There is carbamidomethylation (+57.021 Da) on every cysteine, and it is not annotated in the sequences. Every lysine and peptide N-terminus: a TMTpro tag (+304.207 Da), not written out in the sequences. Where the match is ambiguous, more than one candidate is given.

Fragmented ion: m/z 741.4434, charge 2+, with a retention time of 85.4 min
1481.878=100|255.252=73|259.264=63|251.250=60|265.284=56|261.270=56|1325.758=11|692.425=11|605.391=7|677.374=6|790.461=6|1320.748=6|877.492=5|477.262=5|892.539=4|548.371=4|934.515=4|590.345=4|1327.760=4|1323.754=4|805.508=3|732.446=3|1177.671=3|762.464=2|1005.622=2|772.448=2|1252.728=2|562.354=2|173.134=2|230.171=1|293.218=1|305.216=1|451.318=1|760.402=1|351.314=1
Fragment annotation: 451.318 [y1 +K], 548.371 [y2 +P], 605.391 [y3 +G], 692.425 [y4 +S], 805.508 [y5 +I], 892.539 [y6 +S], 1005.622 [y7 +I], 477.262 [b2 +GD], 590.345 [b3 +I], 677.374 [b4 +S], 790.461 [b5 +I], 877.492 [b6 +S], 934.515 [b7 +G], 772.448 [b5-H2O], 562.354 [a3], 762.464 [a5], 1481.878 [prec], 305.216 [intact tag]
Call: GDISISGPK (very likely, 90%)
Mods: only the fixed ones
Monoisotopic mass: 1480.8746 Da
Precursor error: -1.6 ppm
Backbone bonds with an ion: 7 of 8
Neutral mass: 1480.872 Da

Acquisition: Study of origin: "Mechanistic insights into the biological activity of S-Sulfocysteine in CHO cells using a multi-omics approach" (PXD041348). The sample derives from Cricetulus griseus. Sample conditions: run type: fraction series; strain: CHO-K1 GS; material: cells; extract: tryptic peptides, high pH reversed-phase fraction; fraction: fraction 3. Digestion protease: trypsin. The spectra were recorded on timsTOF Pro.